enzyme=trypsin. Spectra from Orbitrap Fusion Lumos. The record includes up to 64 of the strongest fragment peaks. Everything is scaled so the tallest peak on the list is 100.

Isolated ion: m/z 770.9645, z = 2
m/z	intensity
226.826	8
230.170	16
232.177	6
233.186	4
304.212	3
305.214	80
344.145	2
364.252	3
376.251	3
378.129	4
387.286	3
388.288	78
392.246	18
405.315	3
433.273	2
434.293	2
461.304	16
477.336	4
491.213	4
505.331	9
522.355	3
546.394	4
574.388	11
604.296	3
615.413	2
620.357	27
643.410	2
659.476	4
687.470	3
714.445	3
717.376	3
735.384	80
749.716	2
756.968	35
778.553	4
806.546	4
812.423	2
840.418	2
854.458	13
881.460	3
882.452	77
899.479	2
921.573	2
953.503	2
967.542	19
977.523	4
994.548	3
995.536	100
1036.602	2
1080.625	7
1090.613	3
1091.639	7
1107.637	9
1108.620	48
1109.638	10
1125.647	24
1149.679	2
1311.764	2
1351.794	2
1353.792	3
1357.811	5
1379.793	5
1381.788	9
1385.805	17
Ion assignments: nothing assigned
Assignment: no confident match
Measured neutral mass: 1539.914 Da